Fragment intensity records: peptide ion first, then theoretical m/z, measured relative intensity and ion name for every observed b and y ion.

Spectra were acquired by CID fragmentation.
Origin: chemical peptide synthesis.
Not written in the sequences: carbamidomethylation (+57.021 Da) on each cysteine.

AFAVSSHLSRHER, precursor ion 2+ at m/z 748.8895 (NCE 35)
  219.113: 9% <b2>
  290.150: 33% <b3>
  304.162: 8% <y2>
  389.218: 8% <b4>
  399.222: 4% <y6(2+)>
  407.216: 6% <b8(2+)>
  441.220: 46% <y3>
  450.732: 2% <b9(2+)>
  467.752: 6% <y7(2+)>
  476.250: 7% <b5>
  511.268: 19% <y8(2+)>
  528.783: 8% <b10(2+)>
  554.784: 7% <y9(2+)>
  563.282: 5% <b6>
  597.312: 2% <b11(2+)>
  597.322: 2% <y4>
  604.318: 8% <y10(2+)>
  639.837: 18% <y11(2+)>
  661.834: 25% <b12(2+)>
  684.354: 58% <y5>
  700.341: 32% <b7>
  713.371: 20% <y12(2+)>
  797.438: 15% <y6>
  813.425: 27% <b8>
  900.457: 11% <b9>
  934.497: 11% <y7>
  1021.529: 9% <y8>
  1056.558: 32% <b10>
  1108.561: 5% <y9>
  1193.617: 31% <b11>
  1207.629: 4% <y10>
  1278.666: 5% <y11>
  1322.660: 100% <b12>

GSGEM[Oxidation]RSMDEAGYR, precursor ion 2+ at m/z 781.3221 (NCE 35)
  338.182: 2% <y2>
  395.204: 1% <y3>
  421.179: 2% <y7(2+)>
  466.241: 33% <y4>
  584.224: 12% <b11(2+)>
  595.283: 100% <y5>
  616.263: 25% <y10(2+)>
  634.261: 1% <b6>
  680.785: 1% <y11(2+)>
  694.266: 1% <b13(2+)>
  709.295: 5% <y12(2+)>
  710.310: 8% <y6>
  852.334: 2% <b8>
  967.361: 59% <b9>
  1084.484: 1% <y9>
  1096.403: 13% <b10>
  1167.441: 3% <b11>
  1224.462: 3% <b12>
  1387.525: 4% <b13>

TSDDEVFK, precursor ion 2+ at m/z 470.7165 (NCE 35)
  147.113: 2% <y1>
  189.087: 23% <b2>
  294.181: 9% <y2>
  304.114: 3% <b3>
  319.163: 1% <y5(2+)>
  376.677: 1% <y6(2+)>
  393.250: 4% <y3>
  419.141: 3% <b4>
  420.193: 4% <y7(2+)>
  522.292: 5% <y4>
  548.183: 1% <b5>
  637.319: 12% <y5>
  647.252: 3% <b6>
  752.346: 100% <y6>
  794.320: 3% <b7>
  839.378: 19% <y7>

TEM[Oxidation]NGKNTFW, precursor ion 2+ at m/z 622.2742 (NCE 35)
  205.097: 34% <y1>
  231.098: 10% <b2>
  339.150: 2% <b6(2+)>
  348.179: 2% <y5(2+)>
  352.166: 16% <y2>
  378.133: 6% <b3>
  396.171: 2% <b7(2+)>
  446.695: 10% <b8(2+)>
  453.213: 5% <y3>
  492.176: 8% <b4>
  507.229: 34% <y8(2+)>
  520.229: 100% <b9(2+)>
  549.197: 9% <b5>
  567.256: 7% <y4>
  677.292: 10% <b6>
  695.351: 5% <y5>
  752.373: 14% <y6>
  791.335: 6% <b7>
  866.416: 13% <y7>
  892.383: 22% <b8>
  1013.451: 15% <y8>
  1039.451: 98% <b9>
  1142.494: 1% <y9>

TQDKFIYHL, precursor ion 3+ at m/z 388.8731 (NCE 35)
  132.102: 7% <y1>
  135.084: 1% <y2(2+)>
  230.114: 19% <b2>
  237.121: 2% <b4(2+)>
  269.161: 7% <y2>
  273.158: 9% <y4(2+)>
  310.656: 24% <b5(2+)>
  345.140: 21% <b3>
  346.692: 18% <y5(2+)>
  367.198: 24% <b6(2+)>
  410.739: 11% <y6(2+)>
  432.224: 51% <y3>
  448.729: 1% <b7(2+)>
  468.253: 100% <y7(2+)>
  473.235: 5% <b4>
  517.259: 37% <b8(2+)>
  532.282: 41% <y8(2+)>
  545.308: 27% <y4>
  620.304: 10% <b5>
  692.377: 10% <y5>
  733.388: 1% <b6>
  820.472: 1% <y6>
  896.451: 1% <b7>
  935.499: 1% <y7>

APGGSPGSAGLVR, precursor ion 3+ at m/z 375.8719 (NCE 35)
  169.097: 6% <b2>
  175.119: 47% <y1>
  194.139: 2% <y3(2+)>
  222.650: 3% <y4(2+)>
  226.119: 2% <b3>
  258.169: 3% <y5(2+)>
  274.187: 18% <y2>
  283.140: 3% <b4>
  330.195: 4% <y7(2+)>
  370.172: 100% <b5>
  387.271: 7% <y3>
  422.238: 1% <y9(2+)>
  444.293: 36% <y4>
  467.225: 5% <b6>
  479.259: 24% <y11(2+)>
  515.330: 22% <y5>
  524.246: 2% <b7>
  527.786: 9% <y12(2+)>
  602.362: 1% <y6>
  611.278: 1% <b8>
  659.383: 1% <y7>
  682.315: 1% <b9>
  739.337: 1% <b10>
  852.421: 1% <b11>
  900.490: 1% <y10>

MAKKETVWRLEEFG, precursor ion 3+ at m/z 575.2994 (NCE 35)
  166.094: 1% <b3(2+)>
  203.085: 1% <b2>
  223.108: 6% <y2>
  230.141: 1% <b4(2+)>
  331.180: 1% <b3>
  345.186: 1% <b6(2+)>
  352.150: 1% <y3>
  394.720: 3% <b7(2+)>
  459.275: 4% <b4>
  468.732: 3% <y7(2+)>
  481.193: 6% <y4>
  487.760: 2% <b8(2+)>
  518.267: 4% <y8(2+)>
  565.811: 28% <b9(2+)>
  588.317: 1% <b5>
  594.277: 1% <y5>
  622.353: 5% <b10(2+)>
  633.312: 1% <y10(2+)>
  686.874: 18% <b11(2+)>
  689.365: 2% <b6>
  697.359: 2% <y11(2+)>
  750.378: 3% <y6>
  751.395: 100% <b12(2+)>
  761.407: 5% <y12(2+)>
  788.433: 3% <b7>
  796.925: 4% <y13(2+)>
  824.929: 24% <b13(2+)>
  936.457: 4% <y7>
  974.513: 2% <b8>
  1035.526: 1% <y8>
  1130.614: 1% <b9>
  1265.616: 1% <y10>

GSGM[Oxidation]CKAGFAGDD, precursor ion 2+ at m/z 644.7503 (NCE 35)
  202.082: 1% <b3>
  249.072: 8% <y2>
  306.093: 9% <y3>
  349.118: 4% <b4>
  354.644: 1% <b7(2+)>
  377.130: 14% <y4>
  383.155: 1% <b8(2+)>
  390.680: 2% <y8(2+)>
  456.689: 1% <b9(2+)>
  492.207: 8% <b10(2+)>
  509.148: 4% <b5>
  520.718: 8% <b11(2+)>
  524.199: 10% <y5>
  544.213: 9% <y10(2+)>
  572.724: 27% <y11(2+)>
  578.232: 100% <b12(2+)>
  581.220: 11% <y6>
  616.240: 6% <y12(2+)>
  637.243: 24% <b6>
  652.257: 4% <y7>
  708.280: 13% <b7>
  765.302: 9% <b8>
  780.352: 10% <y8>
  912.370: 29% <b9>
  940.383: 12% <y9>
  983.407: 24% <b10>
  1040.429: 3% <b11>
  1087.418: 1% <y10>
  1144.440: 1% <y11>
  1155.456: 1% <b12>

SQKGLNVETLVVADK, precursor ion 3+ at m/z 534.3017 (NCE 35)
  167.092: 1% <y3(2+)>
  172.600: 1% <b3(2+)>
  201.111: 4% <b4(2+)>
  216.098: 6% <b2>
  257.653: 3% <b5(2+)>
  262.140: 10% <y2>
  266.160: 1% <y5(2+)>
  314.674: 3% <b6(2+)>
  322.703: 4% <y6(2+)>
  333.177: 23% <y3>
  344.193: 7% <b3>
  364.208: 57% <b7(2+)>
  373.226: 11% <y7(2+)>
  401.214: 6% <b4>
  428.730: 33% <b8(2+)>
  432.245: 38% <y4>
  437.748: 12% <y8(2+)>
  479.254: 22% <b9(2+)>
  487.282: 7% <y9(2+)>
  514.298: 23% <b5>
  531.314: 1% <y5>
  544.303: 5% <y10(2+)>
  585.330: 27% <b11(2+)>
  628.341: 15% <b6>
  629.356: 13% <y12(2+)>
  634.864: 26% <b12(2+)>
  644.398: 22% <y6>
  670.383: 22% <b13(2+)>
  693.404: 71% <y13(2+)>
  727.410: 100% <b7>
  745.445: 59% <y7>
  757.433: 5% <y14(2+)>
  856.452: 19% <b8>
  874.488: 15% <y8>
  957.500: 3% <b9>
  973.556: 2% <y9>
  1070.584: 1% <b10>
  1169.652: 1% <b11>
  1200.683: 1% <y11>

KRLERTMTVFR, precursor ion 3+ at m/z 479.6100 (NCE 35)
  143.105: 2% <b2(2+)>
  175.119: 33% <y1>
  211.132: 1% <y3(2+)>
  264.169: 6% <b4(2+)>
  285.203: 9% <b2>
  322.187: 13% <y2>
  327.176: 3% <y5(2+)>
  342.219: 49% <b5(2+)>
  377.699: 4% <y6(2+)>
  398.287: 6% <b3>
  421.256: 21% <y3>
  455.750: 72% <y7(2+)>
  458.263: 51% <b7(2+)>
  508.787: 10% <b8(2+)>
  520.271: 9% <y8(2+)>
  522.303: 41% <y4>
  527.330: 21% <b4>
  558.321: 48% <b9(2+)>
  576.813: 84% <y9(2+)>
  631.856: 100% <b10(2+)>
  653.344: 33% <y5>
  654.864: 88% <y10(2+)>
  683.431: 1% <b5>
  754.392: 29% <y6>
  784.479: 8% <b6>
  910.493: 1% <y7>
  915.519: 1% <b7>
  1115.635: 1% <b9>